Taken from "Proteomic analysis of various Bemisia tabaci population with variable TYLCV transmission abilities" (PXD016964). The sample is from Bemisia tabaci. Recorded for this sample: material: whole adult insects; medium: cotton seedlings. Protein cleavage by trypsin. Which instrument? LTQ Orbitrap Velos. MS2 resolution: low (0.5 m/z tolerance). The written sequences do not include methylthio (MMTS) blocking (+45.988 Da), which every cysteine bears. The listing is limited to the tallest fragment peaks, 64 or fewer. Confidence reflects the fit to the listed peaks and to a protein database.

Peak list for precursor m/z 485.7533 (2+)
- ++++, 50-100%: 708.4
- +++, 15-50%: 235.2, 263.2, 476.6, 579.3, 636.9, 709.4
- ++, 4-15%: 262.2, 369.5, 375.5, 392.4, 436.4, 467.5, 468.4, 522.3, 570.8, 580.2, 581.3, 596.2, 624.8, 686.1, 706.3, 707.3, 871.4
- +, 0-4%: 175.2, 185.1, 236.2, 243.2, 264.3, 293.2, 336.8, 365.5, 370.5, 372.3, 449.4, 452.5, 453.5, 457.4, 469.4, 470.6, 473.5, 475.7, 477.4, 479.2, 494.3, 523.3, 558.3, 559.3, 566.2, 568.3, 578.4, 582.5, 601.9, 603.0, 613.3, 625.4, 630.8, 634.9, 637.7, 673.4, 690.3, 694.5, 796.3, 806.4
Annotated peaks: 175.2 is y(1) +R, 262.2 is y(2) +S, 522.3 is y(4) +FL, 579.3 is y(5) +G, 708.4 is y(6) +E, 871.4 is y(7) +Y, 263.2 is b(2) +VY, 596.2 is b(5) +EGF, 235.2 is a(2), 476.6 is precursor-H2O 2+, 523.3 is y(4) isotope, 580.2 is y(5) isotope
Potential peptides:
1. VYEGFLSR	99%
Calculated monoisotopic mass: 969.4920 Da
Error: +0.1 ppm
Intensity explained: 56%
Protein: Cyclic nucleotide-binding domain-containing protein (BEMITA_LOCUS7585, A0A9P0G259)
Residues: 236-243
Order taken from the database: none